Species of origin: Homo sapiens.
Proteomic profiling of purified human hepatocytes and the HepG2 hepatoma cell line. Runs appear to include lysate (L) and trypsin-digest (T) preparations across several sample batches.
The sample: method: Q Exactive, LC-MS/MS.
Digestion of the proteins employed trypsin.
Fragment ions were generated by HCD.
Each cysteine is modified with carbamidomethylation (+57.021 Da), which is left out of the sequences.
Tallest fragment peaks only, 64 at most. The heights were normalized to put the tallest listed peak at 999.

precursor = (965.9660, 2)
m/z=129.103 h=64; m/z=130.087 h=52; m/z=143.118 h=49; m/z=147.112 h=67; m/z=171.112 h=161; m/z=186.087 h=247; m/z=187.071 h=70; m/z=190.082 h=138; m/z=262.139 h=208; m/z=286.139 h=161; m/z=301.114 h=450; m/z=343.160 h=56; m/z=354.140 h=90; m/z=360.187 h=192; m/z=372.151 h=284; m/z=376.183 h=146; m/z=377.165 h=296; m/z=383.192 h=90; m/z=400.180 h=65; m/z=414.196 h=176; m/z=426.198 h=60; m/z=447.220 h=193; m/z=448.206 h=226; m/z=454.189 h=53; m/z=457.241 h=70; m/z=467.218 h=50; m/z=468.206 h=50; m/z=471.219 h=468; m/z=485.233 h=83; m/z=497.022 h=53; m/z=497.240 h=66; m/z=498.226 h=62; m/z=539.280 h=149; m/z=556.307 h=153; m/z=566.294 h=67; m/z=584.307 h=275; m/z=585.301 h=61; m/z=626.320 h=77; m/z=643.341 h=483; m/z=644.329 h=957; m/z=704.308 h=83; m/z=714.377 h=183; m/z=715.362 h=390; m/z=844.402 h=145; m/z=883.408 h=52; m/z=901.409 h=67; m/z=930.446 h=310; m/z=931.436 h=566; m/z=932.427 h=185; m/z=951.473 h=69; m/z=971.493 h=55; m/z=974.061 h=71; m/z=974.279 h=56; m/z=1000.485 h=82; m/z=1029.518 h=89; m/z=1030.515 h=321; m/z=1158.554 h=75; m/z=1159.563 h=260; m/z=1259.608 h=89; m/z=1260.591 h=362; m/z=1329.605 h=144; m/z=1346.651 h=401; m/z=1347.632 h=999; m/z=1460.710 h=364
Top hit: VADGQISTEVSEAPVAN[Deamidated]DK (99%)
Chemical formula: C80H131N21O34
Protein's organism: Homo sapiens
Neutral mass: 1929.917 Da
What each peak is:
147.112 → y1 +K
262.139 → y2 +D
377.165 → y3 +N[Deamidated]
448.206 → y4 +A
644.329 → y6 +PV
715.362 → y7 +A
844.402 → y8 +E
931.436 → y9 +S
1030.515 → y10 +V
1159.563 → y11 +E
1260.591 → y12 +T
1347.632 → y13 +S
1460.710 → y14 +I
171.112 → b2 +VA
286.139 → b3 +D
343.160 → b4 +G
471.219 → b5 +Q
584.307 → b6 +I
1000.485 → b10
129.103 → y1-H2O
130.087 → y1-NH3
626.320 → y6-H2O
1329.605 → y13-H2O
454.189 → b5-NH3
566.294 → b6-H2O
883.408 → b9-H2O
143.118 → a2
556.307 → a6
186.087 → int(GQ)
187.071 → int(AD)
301.114 → int(DGQ)
372.151 → int(ADGQ)
383.192 → int(PVAN[Deamidated])
414.196 → int(DGQI)